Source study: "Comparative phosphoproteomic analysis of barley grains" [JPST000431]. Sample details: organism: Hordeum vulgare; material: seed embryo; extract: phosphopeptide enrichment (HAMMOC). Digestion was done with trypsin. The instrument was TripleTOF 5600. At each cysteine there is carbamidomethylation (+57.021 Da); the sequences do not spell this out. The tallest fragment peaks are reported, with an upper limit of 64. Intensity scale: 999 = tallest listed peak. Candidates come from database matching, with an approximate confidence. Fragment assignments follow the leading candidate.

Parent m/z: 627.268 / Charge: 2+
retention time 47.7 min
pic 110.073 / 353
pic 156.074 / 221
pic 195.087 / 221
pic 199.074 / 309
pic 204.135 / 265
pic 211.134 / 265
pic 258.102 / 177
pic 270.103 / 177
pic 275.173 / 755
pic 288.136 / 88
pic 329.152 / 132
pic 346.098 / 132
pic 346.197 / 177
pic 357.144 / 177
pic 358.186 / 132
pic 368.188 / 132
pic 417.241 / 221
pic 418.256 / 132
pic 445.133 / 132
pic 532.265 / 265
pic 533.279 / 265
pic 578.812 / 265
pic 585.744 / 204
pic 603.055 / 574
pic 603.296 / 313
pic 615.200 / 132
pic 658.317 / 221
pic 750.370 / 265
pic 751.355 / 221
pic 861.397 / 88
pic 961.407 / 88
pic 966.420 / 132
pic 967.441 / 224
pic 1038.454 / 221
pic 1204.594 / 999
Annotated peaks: 199.074 b2-H2O, 204.135 y2, 275.173 y3, 357.144 b4-H2O, 417.241 y5, 532.265 y6, 966.420 y10
Suggested sequence: ESASEM[Oxidation]ADAAAGK
Confidence: 0.90
Molecular formula: C48H80N14O23S
Calculated monoisotopic mass: 1252.5241 Da
Bond coverage: 5 of 12
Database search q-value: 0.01
Stretches of unproven order: E1-A3, S4-A7, G12-K13